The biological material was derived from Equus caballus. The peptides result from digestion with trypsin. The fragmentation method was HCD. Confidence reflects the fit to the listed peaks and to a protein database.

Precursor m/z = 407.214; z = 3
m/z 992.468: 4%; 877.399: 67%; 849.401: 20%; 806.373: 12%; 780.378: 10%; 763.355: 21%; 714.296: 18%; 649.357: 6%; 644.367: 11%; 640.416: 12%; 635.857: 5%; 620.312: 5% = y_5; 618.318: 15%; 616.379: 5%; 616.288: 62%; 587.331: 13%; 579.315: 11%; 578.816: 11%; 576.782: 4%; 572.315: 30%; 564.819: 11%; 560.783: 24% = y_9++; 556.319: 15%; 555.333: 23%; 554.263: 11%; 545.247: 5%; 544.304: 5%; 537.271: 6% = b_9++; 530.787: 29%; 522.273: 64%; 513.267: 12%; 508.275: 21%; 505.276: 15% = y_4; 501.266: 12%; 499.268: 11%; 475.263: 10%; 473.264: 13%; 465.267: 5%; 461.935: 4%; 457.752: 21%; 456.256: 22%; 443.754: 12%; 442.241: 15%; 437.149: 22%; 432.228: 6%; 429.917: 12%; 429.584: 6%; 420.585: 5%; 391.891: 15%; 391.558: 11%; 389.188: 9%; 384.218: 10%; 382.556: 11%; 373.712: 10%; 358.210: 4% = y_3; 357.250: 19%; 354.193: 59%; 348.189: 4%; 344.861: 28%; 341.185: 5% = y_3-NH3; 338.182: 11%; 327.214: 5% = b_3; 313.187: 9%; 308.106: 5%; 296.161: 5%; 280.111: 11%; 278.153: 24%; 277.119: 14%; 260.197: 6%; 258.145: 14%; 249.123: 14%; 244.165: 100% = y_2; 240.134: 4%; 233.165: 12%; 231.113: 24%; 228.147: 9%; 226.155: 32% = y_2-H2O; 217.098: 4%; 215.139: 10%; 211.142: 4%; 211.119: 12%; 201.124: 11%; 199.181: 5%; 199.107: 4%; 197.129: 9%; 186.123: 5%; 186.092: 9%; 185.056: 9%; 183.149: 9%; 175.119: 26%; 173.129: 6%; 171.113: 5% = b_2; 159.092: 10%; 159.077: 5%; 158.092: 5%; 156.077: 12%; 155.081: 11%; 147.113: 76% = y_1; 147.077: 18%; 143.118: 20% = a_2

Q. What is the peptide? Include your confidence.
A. VARLC[+57.0215]DFNPK, 99%

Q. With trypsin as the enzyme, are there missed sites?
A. Yes, 1; the enzyme did not cut after R3.